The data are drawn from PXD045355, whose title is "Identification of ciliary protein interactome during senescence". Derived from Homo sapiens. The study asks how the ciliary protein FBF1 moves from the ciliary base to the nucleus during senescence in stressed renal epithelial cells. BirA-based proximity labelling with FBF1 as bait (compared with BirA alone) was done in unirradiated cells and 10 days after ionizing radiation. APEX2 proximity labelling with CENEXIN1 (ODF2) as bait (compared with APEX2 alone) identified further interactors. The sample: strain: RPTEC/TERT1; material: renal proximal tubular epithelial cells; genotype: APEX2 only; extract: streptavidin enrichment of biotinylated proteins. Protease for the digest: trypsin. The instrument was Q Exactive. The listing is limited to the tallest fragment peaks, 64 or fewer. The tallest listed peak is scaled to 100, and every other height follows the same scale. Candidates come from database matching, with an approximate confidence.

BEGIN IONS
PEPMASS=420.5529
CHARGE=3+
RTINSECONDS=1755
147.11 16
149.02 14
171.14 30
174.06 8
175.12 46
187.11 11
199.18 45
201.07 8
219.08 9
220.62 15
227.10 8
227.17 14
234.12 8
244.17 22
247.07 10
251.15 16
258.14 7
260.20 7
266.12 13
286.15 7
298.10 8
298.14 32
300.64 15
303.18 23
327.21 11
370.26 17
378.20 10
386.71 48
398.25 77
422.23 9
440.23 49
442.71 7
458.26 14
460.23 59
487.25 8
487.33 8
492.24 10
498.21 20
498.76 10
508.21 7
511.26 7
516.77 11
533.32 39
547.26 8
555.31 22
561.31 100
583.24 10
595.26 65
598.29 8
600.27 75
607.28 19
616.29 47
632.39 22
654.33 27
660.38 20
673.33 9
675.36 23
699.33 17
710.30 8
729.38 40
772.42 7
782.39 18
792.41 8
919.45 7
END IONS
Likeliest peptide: RGLAYVC[Carbamidomethyl]HQR (confidence 99%)
Chemical formula: C53H86N20O14S; Calculated mass: 1258.6353 Da; Intensity explained: 40%; Protein: Glutamine--tRNA ligase (QARS1, P47897); Neutral mass: 1258.637 Da; Order not fixed by the main ion series: R1-L3
Peak assignments:
m/z 175.12: y1
m/z 220.62: y3^2+
m/z 286.15: y2-17
m/z 300.64: y4^2+
m/z 303.18: y2
m/z 327.21: b3
m/z 370.26: a4
m/z 398.25: b4
m/z 440.23: y3
m/z 533.32: a5
m/z 561.31: b5
m/z 583.24: y4-17
m/z 600.27: y4
m/z 632.39: a6
m/z 660.38: b6
m/z 699.33: y5